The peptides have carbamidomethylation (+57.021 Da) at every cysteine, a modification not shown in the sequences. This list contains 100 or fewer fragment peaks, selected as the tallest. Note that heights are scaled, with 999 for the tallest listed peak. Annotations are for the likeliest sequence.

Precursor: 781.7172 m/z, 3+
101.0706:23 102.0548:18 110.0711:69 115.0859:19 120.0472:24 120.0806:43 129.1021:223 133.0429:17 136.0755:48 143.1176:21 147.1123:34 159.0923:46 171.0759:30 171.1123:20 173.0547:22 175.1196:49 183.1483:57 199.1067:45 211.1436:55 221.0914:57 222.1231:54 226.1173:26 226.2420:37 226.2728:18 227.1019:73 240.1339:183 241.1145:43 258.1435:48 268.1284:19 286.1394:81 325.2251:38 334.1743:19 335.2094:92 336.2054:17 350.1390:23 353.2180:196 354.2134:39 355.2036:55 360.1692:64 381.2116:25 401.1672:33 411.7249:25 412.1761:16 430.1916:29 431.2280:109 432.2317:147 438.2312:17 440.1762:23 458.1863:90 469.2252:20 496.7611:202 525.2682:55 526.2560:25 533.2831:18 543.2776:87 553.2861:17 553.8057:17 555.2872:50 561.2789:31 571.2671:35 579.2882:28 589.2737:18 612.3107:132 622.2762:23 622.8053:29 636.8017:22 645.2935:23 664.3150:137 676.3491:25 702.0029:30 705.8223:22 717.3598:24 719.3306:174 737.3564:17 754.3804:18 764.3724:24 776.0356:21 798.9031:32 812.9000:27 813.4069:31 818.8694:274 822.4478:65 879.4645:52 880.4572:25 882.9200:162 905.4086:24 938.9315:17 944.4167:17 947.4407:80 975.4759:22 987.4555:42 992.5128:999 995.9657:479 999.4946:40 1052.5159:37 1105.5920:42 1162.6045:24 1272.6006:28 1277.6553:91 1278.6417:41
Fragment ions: 175.1196 y1 +R; 622.2762 y5; 719.3306 y6 +P; 360.1692 y6(2+); 905.4086 y7 +W; 705.8223 y11(2+); 818.8694 y13(2+) +PE; 882.9200 y14(2+) +K; 947.4407 y15(2+) +E; 995.9657 y16(2+) +P; 664.3150 y16(3+); 1052.5159 y17(2+) +L; 702.0029 y17(3+); 240.1339 b2 +[-17.0265]-QK; 353.2180 b3 +L; 676.3491 b11(2+); 812.9000 b13(2+) +SW; 938.9315 y15-NH3(2+); 987.4555 y16-NH3(2+); 222.1231 b2-H2O; 335.2094 b3-H2O; 325.2251 a3; 776.0356 p-NH3(3+); 645.2935 int. PERFD; 101.0706 imm Q; 102.0548 imm E; 120.0806 imm F; 133.0429 imm C(cam); 159.0923 imm W; 813.4069 b13(2+) iso1
Peptide call: [-17.0265]-QKLPEKPERFDSWPCVMGR - 0.99
Formula: C104H159N29O29S2 | Calculated mass: 2342.1300 Da | Mass error: -0.1 ppm | Matched intensity: 38% | Order not shown by the fragments: Q1-K2, P7-E8, R9-D11, C15-G18

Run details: Protease used: trypsin. Acquisition instrument: Orbitrap Exploris 480.